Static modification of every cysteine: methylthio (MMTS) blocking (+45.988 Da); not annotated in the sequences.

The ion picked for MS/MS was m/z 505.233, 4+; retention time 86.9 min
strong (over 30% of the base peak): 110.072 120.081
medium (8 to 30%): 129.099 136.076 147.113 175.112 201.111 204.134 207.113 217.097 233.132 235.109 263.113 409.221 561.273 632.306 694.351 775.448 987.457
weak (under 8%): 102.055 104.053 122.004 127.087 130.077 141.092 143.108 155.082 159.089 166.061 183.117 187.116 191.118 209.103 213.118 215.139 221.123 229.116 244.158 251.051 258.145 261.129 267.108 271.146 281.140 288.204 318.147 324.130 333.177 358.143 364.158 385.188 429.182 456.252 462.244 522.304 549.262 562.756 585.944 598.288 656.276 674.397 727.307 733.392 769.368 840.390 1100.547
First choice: FDPYEHEALFHAPMEGK (confidence 99%)
Modified residues: none
Chemical formula: C93H128N22O27S
Matched intensity: 51%
Bonds covered: 8 of 16
Protein's organism: Gallus gallus
Stretches of unproven order: F1-D2, P3-E7, A8-F10, P13-M14
Fragment matches: imm E at 102.06, imm M at 104.05, imm H at 110.07, imm F at 120.08, imm Y at 136.08, y1 at 147.11, y2 at 204.13, int(HA) at 209.10, a2 at 235.11, int(EH) at 267.11, y5(2+) at 281.14, y3 at 333.18, int(PME) at 358.14, y7(2+) at 385.19, int(APME) at 429.18, y5 at 561.27, y15(3+) at 585.94, y6 at 632.31, int(PYEHEA) at 727.31, y7 at 769.37, y10 at 1100.55

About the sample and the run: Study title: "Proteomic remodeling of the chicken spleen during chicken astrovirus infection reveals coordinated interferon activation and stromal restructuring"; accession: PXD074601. The sample was prepared from Gallus gallus. Conditions of this sample: strain: specific-pathogen-free White Leghorn; material: spleen; time: 4 days post-infection. The peptides come from proteins digested with trypsin. The peptides were measured on Q Exactive.